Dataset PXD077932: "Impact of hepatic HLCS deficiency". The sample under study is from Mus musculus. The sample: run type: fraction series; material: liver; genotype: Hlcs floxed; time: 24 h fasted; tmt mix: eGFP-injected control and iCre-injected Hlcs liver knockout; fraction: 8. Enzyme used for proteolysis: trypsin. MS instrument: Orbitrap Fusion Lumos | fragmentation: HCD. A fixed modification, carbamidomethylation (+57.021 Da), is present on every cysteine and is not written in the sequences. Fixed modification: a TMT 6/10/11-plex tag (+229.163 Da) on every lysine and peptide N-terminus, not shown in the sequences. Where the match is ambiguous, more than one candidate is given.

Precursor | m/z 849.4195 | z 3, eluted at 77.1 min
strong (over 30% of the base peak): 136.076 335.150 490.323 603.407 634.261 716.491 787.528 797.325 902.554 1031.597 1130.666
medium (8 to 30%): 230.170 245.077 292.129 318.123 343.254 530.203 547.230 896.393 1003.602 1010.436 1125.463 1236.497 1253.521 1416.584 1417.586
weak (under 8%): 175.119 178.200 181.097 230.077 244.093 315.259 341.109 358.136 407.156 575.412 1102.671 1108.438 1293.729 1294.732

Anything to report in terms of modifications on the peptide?
Modifications to report: none.

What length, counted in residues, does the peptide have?
It has 19 residues.

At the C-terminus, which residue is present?
Arginine, written R.

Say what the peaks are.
{"1031.597": "b7", "335.150": "y2", "902.554": "b6", "603.407": "b3", "797.325": "y6", "716.491": "b4", "136.076": "Y immonium", "1130.666": "b8", "787.528": "b5", "634.261": "y5", "490.323": "b2", "547.230": "y4", "1010.436": "y8", "1125.463": "y9", "343.254": "b1", "530.203": "y4-NH3", "1003.602": "a7", "896.393": "y7", "292.129": "YQ internal", "245.077": "DE internal", "1236.497": "y10-NH3", "1417.586": "y11 M+1", "1416.584": "y11", "230.170": "whole tag", "1253.521": "y10", "318.123": "y2-NH3", "1294.732": "b9 M+1", "407.156": "YQD internal", "1102.671": "a8", "1293.729": "b9", "175.119": "y1", "244.093": "QD internal", "575.412": "a3", "230.077": "DN internal", "358.136": "QDN internal", "1108.438": "y9-NH3", "315.259": "a1"}

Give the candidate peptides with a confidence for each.
LFLLADEVYQDNVYSPDCR
Est. probability: 0.99

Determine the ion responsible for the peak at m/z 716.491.
At m/z 716.491: b4, corresponding to the first 4 residues (LFLL), charge 1+.

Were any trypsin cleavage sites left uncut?
No site was missed.